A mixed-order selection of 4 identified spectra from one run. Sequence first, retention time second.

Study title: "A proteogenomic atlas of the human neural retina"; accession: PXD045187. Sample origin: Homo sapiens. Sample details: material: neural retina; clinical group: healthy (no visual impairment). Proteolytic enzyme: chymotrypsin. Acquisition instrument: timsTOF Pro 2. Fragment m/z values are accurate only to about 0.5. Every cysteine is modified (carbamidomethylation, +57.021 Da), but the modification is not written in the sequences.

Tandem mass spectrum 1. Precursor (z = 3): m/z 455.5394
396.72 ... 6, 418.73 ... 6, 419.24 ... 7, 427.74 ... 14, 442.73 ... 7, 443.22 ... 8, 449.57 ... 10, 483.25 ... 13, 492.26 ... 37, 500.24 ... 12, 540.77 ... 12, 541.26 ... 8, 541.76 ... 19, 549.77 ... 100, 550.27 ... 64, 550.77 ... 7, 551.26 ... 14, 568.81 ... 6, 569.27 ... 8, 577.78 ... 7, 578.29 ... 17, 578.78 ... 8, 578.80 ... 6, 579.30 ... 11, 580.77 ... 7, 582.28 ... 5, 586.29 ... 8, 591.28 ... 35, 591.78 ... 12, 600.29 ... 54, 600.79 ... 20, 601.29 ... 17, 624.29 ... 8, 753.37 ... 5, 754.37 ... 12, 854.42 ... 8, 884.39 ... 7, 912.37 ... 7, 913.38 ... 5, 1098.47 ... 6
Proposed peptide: VSHRSGETEDTF (99%)
Ion assignments:
549.77: b(10)^2
600.29: b(11)^2
492.26: b(9)^2
591.28: b(11)-18^2
427.74: b(8)^2
483.25: b(9)-18^2
540.77: b(10)-18^2
449.57: parent-18^3
854.42: b(8)
624.29: b(6)
580.77: y(10)-18^2
418.73: b(8)-18^2
1098.47: b(10)
753.37: b(7)
Retention time: 9.8 min

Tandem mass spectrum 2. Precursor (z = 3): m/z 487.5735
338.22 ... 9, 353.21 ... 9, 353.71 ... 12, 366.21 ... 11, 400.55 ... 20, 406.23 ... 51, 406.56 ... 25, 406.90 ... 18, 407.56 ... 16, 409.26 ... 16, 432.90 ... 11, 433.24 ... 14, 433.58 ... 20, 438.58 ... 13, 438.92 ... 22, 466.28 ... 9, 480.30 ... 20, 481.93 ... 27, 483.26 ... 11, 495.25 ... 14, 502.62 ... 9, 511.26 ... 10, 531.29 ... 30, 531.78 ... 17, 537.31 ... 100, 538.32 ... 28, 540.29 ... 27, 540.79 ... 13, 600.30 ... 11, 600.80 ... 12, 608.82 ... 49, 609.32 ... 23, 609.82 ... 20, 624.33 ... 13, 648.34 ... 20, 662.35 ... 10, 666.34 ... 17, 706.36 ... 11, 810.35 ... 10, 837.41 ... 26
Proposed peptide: FPHELDGQGARPH (99%)
Ion assignments:
537.31: y(5)
406.23: y(11)^3
608.82: y(11)^2
538.32: y(5) M+1
540.29: y(10)^2
837.41: y(8)
648.34: y(6)-17 or y(12)-18^2
480.30: y(4)
409.26: y(3)
624.33: b(5)
511.26: b(4)
Retention time: 13.2 min

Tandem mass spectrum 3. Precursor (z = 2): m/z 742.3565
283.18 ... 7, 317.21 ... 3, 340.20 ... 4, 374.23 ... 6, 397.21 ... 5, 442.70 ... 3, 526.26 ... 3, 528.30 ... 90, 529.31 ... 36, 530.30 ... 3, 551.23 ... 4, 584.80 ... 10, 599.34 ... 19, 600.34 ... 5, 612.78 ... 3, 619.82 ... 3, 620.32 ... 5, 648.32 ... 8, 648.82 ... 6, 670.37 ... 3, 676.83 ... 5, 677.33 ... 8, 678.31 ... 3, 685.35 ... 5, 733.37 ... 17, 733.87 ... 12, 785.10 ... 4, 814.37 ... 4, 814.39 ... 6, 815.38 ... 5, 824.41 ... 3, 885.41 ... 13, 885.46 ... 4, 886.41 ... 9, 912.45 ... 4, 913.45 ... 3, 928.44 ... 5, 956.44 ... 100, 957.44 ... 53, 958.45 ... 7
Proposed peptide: AEAREQEAAPGGAGGL (99%)
Ion assignments:
956.44: b(9)
528.30: y(7)
957.44: b(9) M+1
529.31: y(7) M+1
599.34: y(8)
733.37: parent-18^2
885.41: b(8)
648.32: b(14)^2
814.39: b(7)
374.23: y(5)
600.34: y(8) M+1
685.35: b(6)
928.44: a(9)
670.37: y(9)
317.21: y(4)
Retention time: 15.1 min

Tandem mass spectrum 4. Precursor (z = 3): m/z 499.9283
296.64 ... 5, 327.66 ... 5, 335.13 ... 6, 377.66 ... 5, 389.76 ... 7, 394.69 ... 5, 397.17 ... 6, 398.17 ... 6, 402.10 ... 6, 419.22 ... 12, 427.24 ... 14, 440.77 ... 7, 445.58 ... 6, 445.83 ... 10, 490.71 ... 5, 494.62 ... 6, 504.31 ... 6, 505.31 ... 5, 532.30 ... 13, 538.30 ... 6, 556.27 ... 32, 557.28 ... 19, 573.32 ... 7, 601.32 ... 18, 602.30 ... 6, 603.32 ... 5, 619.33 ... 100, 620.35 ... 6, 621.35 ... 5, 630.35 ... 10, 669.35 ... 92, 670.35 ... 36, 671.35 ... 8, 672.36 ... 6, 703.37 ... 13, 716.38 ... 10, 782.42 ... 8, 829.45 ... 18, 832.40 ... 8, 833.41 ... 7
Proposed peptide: KDLFDPIIEDRH (99%)
Ion assignments:
619.33: b(5)
669.35: y(5)
670.35: y(5) M+1
556.27: y(4)
601.32: b(5)-18
829.45: b(7)
427.24: y(3)
419.22: y(10)^3
716.38: b(6)
782.42: y(6)
538.30: y(4)-18
504.31: b(4)
620.35: b(5) M+1
Retention time: 25.4 min